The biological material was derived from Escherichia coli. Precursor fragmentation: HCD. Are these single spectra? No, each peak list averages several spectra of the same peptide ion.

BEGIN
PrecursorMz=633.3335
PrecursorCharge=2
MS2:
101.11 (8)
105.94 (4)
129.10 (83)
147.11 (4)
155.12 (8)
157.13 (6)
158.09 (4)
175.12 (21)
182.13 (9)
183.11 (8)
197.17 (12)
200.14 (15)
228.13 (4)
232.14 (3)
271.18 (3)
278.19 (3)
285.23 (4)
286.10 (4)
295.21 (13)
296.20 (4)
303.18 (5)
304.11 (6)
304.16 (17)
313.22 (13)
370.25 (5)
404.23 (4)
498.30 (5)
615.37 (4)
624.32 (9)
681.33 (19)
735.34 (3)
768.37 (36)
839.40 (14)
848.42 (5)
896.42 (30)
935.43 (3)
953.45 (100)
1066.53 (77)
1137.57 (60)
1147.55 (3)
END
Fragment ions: 175.12 y1 +R | 232.14 y2 +G | 303.18 y3 +A | 404.23 y4 +T | 681.33 y7 +GGY | 768.37 y8 +S | 839.40 y9 +A | 896.42 y10 +G | 953.45 y11 +G | 1066.53 y12 +L | 1137.57 y13 +A | 200.14 b2 +KA | 313.22 b3 +L | 370.25 b4 +G | 498.30 b6 +GA | 158.09 y1-NH3 | 935.43 y11-H2O | 182.13 b2-H2O | 183.11 b2-NH3 | 295.21 b3-H2O | 296.20 b3-NH3 | 101.11 a1 | 285.23 a3 | 228.13 int LGG
Rank 1: KALGGASGGYTAGR
How sure: almost certain, 99%
Other contenders: -
Modifications: none
Intensity explained: 73%
Backbone bonds with an ion: 11 of 13
Order not fixed by the main ion series: G8-Y10